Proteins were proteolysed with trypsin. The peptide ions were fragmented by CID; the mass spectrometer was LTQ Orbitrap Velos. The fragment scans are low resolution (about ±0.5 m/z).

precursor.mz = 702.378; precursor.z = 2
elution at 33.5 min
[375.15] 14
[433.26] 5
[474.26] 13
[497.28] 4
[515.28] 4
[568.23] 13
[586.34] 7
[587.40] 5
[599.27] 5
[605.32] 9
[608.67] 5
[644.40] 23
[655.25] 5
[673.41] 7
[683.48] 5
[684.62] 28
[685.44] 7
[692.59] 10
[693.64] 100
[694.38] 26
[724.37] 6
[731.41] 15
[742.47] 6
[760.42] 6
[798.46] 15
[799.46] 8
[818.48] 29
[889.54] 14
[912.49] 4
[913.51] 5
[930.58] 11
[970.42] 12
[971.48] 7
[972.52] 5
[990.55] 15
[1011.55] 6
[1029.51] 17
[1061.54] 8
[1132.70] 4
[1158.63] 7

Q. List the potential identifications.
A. SAIAATASSGLVEAR, near certain

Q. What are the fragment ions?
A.
y3 375.15
y4 474.26
y5 587.40
y6 644.40
y7 731.41
y8 818.48
y9 889.54
y10 990.55
y11 1061.54
y12 1132.70
b6 515.28
b7 586.34
b8 673.41
b9 760.42
b11 930.58
b12 1029.51
b13 1158.63
b6-H2O 497.28
b9-H2O 742.47
b11-H2O 912.49
b11-NH3 913.51
b12-H2O 1011.55
parent-H2O++ 693.64

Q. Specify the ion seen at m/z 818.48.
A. The peak at m/z 818.48 is assigned to y8, which represents the last 8 residues (SSGLVEAR), charge 1+.